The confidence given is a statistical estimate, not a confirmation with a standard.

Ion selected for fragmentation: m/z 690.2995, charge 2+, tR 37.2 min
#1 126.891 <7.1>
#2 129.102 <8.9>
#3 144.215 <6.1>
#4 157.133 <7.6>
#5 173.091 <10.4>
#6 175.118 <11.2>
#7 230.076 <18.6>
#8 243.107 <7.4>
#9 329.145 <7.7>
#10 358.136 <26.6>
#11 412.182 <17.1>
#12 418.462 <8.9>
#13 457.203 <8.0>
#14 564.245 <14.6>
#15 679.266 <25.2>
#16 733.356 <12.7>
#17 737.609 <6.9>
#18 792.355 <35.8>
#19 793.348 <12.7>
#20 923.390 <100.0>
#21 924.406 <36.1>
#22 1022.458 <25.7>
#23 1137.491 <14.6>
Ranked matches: {"GANDVMLDEMER": "99%"}
Chemical formula: C54H90N16O22S2
Calculated monoisotopic mass: 1378.5857 Da
Mass error: -0.9 ppm
Bond coverage: 7 of 11
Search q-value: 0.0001
Measured neutral mass: 1378.584 Da
Matched peaks: 175.118 is y1 | 230.076 is int(ND) | 243.107 is b3 | 329.145 is int(NDV) | 358.136 is b4 | 457.203 is b5 | 564.245 is y4 | 679.266 is y5 | 792.355 is y6 | 923.390 is y7 | 1022.458 is y8 | 1137.491 is y9

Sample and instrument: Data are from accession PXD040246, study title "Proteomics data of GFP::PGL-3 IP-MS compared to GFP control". The biological material was derived from Caenorhabditis elegans. Conditions of this sample: material: embryos; treatment: heat stress (26 °C); extract: GFP-Trap immunoprecipitation. The protease used was trypsin. The peptide ions were fragmented by HCD; the mass spectrometer was Orbitrap Exploris 480.